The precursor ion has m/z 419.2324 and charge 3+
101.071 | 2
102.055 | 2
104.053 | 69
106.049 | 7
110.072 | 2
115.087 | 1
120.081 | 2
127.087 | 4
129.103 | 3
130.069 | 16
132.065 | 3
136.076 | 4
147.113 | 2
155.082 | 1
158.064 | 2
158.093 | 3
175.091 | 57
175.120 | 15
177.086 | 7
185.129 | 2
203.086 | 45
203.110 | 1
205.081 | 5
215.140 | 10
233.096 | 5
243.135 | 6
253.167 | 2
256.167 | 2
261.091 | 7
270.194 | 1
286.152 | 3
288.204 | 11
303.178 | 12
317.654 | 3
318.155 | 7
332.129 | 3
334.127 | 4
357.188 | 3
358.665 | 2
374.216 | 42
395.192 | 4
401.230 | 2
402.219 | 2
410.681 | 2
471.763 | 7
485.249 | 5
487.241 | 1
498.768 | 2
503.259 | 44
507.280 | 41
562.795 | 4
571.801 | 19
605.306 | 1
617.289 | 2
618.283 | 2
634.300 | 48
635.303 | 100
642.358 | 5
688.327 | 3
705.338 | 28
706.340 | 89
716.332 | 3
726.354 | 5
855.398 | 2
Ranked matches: {"LEAGSRPQEIR": 0.99}
Modified residues: none | Calculated monoisotopic mass: 1254.6680 Da | Precursor error: +5.8 ppm | Intensity explained: 16% | Bonds covered: 6 of 10 | Protein's organism: Nitratidesulfovibrio vulgaris | Measured neutral mass: 1254.675 Da | Residues the ladder does not order: G4-R6, P7-E9
Peak identities: 175.12 y1 +R | 288.20 y2 +I | 642.36 y5 +PQE | 471.76 y8^2 +GSR | 507.28 y9^2 +A | 571.80 y10^2 +E | 243.14 b2 +LE | 158.09 y1-NH3 | 270.19 y2-H2O | 498.77 y9-NH3^2 | 562.80 y10-H2O^2 | 215.14 a2 | 101.07 Q immonium | 102.06 E immonium
Probable co-eluting peptide: MAMEAGAR (2+, m/z 418.69): 203.09 b2 | 303.18 y3 | 334.13 b3 | 374.22 y4 | 503.26 y5 | 634.30 y6 | 705.34 y7

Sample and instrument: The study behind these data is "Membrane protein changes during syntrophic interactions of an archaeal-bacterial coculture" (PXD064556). Species in the dataset: Nitratidesulfovibrio vulgaris str. Hildenborough and Methanococcus maripaludis S2. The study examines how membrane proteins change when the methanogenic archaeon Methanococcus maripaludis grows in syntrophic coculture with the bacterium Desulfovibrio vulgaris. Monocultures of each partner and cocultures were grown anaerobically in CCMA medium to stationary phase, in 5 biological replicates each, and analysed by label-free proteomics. The sample: material: whole cells; medium: CCMA medium, anaerobic, 37 °C; time: stationary phase. Protease: trypsin. How were the spectra acquired? On Orbitrap Exploris 480, using HCD.